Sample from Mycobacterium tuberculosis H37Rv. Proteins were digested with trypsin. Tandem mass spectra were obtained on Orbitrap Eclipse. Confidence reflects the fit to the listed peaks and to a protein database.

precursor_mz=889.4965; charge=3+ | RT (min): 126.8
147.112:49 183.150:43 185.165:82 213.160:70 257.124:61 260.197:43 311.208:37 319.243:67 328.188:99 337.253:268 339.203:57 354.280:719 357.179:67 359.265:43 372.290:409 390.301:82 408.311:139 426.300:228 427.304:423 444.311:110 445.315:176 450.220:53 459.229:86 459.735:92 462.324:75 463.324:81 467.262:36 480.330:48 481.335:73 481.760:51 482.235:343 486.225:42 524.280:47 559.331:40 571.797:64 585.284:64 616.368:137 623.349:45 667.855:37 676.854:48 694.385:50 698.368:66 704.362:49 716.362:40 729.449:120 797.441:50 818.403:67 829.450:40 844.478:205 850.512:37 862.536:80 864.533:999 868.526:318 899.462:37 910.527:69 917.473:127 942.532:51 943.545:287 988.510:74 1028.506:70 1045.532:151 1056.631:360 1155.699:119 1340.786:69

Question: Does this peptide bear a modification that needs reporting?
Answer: No, there is none to report.

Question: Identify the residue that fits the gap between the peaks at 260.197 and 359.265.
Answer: The residue matching the gap of 99.068 is valine (V), residue mass 99.068.

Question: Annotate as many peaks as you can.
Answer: y1 at 147.112, a2 at 185.165, b2 at 213.160, int. AGQ at 257.124, y2 at 260.197, b3 at 328.188, int. AGPL at 339.203, int. DLGA at 357.179, y3 at 359.265, int. PLAGQ at 467.262, y6 at 616.368, b6 at 704.362, y7 at 729.449, b7 at 818.403, y8 at 844.478, b8-H2O at 899.462, b8 at 917.473, y9 at 943.545, b9 at 988.510, b10-NH3 at 1028.506, b10 at 1045.532, y10 at 1056.631, y11 at 1155.699, y13 at 1340.786

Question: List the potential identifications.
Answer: VLDFTQNVAGPLAGQVLVDLGAEVIK
Confidence: firm

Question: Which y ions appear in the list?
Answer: y1, y2, y3, y6, y7, y8, y9, y10, y11 and y13.

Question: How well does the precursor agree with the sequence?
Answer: The calculated m/z comes out at 889.4970, for an error of -0.5 ppm.